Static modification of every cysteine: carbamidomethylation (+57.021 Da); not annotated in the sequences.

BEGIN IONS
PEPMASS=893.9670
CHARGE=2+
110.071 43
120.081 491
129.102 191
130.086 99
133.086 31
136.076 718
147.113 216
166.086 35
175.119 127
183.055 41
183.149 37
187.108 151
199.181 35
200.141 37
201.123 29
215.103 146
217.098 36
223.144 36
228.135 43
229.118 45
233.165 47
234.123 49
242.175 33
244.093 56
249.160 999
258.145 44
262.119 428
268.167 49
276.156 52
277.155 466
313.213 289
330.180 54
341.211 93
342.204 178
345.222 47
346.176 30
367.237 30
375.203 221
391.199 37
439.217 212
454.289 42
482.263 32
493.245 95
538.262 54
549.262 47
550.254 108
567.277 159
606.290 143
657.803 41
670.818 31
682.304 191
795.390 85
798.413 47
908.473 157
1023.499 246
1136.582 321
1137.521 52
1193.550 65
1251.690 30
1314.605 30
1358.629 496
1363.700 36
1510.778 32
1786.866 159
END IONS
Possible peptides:
1. YIFNILDLLDQYEK [99%]
PTMs: none
Elemental formula: C85H127N17O25
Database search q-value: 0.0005
Residues whose order the peaks leave open: Y1-I2
Peak annotations: [(147.113, "y1"), (276.156, "y2"), (439.217, "y3"), (567.277, "y4"), (682.304, "y5"), (795.390, "y6"), (908.473, "y7"), (1023.499, "y8"), (1136.582, "y9"), (1363.700, "y11"), (1510.778, "y12"), (277.155, "b2"), (538.262, "b4"), (129.102, "y1-H2O"), (130.086, "y1-NH3"), (258.145, "y2-H2O"), (549.262, "y4-H2O"), (550.254, "y4-NH3"), (249.160, "a2"), (200.141, "int NI-CO"), (201.123, "int LD-CO"), (228.135, "int NI"), (229.118, "int LD"), (234.123, "int FN-CO"), (244.093, "int DQ"), (262.119, "int FN"), (342.204, "int ILD"), (375.203, "int IFN"), (120.081, "F immonium"), (136.076, "Y immonium")]

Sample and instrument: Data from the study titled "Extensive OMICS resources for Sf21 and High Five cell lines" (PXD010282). Species listed for the study: Spodoptera frugiperda and Trichoplusia ni. Sample conditions: strain: Sf21; material: cells; extract: tryptic peptides, high pH reversed-phase prefractionated; method: MaxQuant Andromeda peak list, HCD FTMS. The proteins were cleaved with trypsin. The software merged each recognised isotope cluster into one peak at charge 1.